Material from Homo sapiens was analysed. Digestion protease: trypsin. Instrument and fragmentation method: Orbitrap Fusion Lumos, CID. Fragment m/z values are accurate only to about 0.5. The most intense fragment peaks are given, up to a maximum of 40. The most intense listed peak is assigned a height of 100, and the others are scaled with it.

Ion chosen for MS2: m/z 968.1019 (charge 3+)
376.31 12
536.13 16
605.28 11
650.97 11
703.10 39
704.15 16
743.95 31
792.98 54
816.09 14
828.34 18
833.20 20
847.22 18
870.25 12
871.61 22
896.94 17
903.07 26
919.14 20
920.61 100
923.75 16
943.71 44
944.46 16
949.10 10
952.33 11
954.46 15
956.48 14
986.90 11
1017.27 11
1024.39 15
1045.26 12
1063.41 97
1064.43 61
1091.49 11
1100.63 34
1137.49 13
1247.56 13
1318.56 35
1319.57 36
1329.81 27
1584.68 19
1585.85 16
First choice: (tmt)-EATNTTSEPSAPSQDLLDLS(ph)PS(ph)PR (confidence 0.90)
Modifications: a TMT 6/10/11-plex tag on the N-terminus, phosphorylation on S20 and phosphorylation on S22
Molecular formula: C112[13C]4H191N30[15N]O51P2
Calculated monoisotopic mass: 2901.2885 Da
Mass error: -1.6 ppm
Intensity explained: 71%
Backbone bonds with an ion: 7 of 23
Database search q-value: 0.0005
Order taken from the database: E1-T6, S7-E8, P9-S10, P12-L17, D18-L19, P21-R24
Fragment assignments:
y_4	536.13
y_5-98	605.28
y_5	703.10
y_5+i	704.15
y_13-98(2+) or y_12(2+)	743.95
y_13(2+)	792.98
b_14(2+) or y_6	816.09
y_14(2+)	828.34
y_7-98	833.20
b_6	847.22
y_16-98(2+) or y_15(2+)	871.61
y_16(2+)	920.61
b_17(2+)	986.90
b_8	1063.41
b_8+i	1064.43
b_19-18(2+)	1091.49
b_19(2+)	1100.63
y_21-98(2+)	1137.49
b_10	1247.56
b_11	1318.56
b_11+i	1319.57
y_13	1584.68
y_13+i	1585.85